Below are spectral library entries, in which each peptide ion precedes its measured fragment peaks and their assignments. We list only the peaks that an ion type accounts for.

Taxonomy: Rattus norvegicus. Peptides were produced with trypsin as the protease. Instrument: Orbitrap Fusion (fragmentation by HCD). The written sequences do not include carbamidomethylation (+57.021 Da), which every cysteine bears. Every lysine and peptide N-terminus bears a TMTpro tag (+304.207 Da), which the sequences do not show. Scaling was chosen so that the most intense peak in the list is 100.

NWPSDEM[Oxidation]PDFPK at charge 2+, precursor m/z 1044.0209
(548.37,100) "y2+"
(419.26,81) "b1+"
(605.34,55) "b2+"
(695.44,53) "y3+"
(577.34,44) "a2+"
(451.32,42) "y1+"
(907.52,37) "y5+"
(305.21,27) "intact tag"
(904.45,24) "b5+"
(1012.02,21) "parent-CH4SO++"
(1033.49,18) "b6+"
(1418.70,12) "y10-CH4SO+"
(391.26,11) "a1+"
(1328.60,10) "b9-CH4SO+"
(1180.52,10) "b7+"
(990.56,9) "y6-CH4SO+"
(1116.53,7) "b7-CH4SO+"
(789.42,7) "b4+"
(429.16,5) "internal-PSDE"
(1005.49,5) "a6+"
(213.09,5) "internal-PD"
(300.12,4) "internal-PSD"
Reliability: 99%

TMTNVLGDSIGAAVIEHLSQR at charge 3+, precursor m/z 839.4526
(752.39,100) "b4+"
(851.46,72) "b5+"
(1180.64,46) "y11+"
(640.35,31) "y5+"
(882.48,28) "y7+"
(769.39,22) "y6+"
(1052.58,19) "y9+"
(537.30,19) "b2+"
(964.54,19) "b6+"
(981.55,18) "y8+"
(406.26,17) "b1+"
(638.35,16) "b3+"
(390.21,14) "y3+"
(823.47,11) "a5+"
(503.29,11) "y4+"
(1123.62,10) "y10+"
(175.12,10) "y1+"
(286.14,10) "internal-LGD"
(1136.59,9) "b8+"
(620.34,9) "b3-H2O+"
(1205.61,8) "b9-H2O+"
(260.09,8) "internal-GDS"
(1553.81,8) "y15+ isotope"
(380.19,8) "internal-IEH"
(1380.76,7) "y13+"
(1294.73,7) "y12+ isotope"
(1552.81,6) "y15+"
(1223.62,6) "b9+"
(724.40,6) "a4+"
(171.11,6) "internal-LG"
(734.38,6) "b4-H2O+"
(320.68,5) "y5++"
(1293.72,5) "y12+"
(216.10,5) "internal-TN"
(251.15,5) "internal-HL"
(373.17,5) "internal-LGDS"
(198.09,5) "internal-TN-H2O"
(1021.57,5) "b7+"
(751.39,4) "y6-H2O+"
(203.07,4) "internal-DS"
(305.21,4) "intact tag"
(242.15,4) "internal-IGA"
(258.14,4) "internal-SIG"
(200.10,4) "internal-GAA"
(623.33,4) "y5-NH3+"
(267.11,4) "internal-EH"
(1163.62,4) "y11-NH3+"
(299.17,3) "internal-GAAV"
Reliability: 99%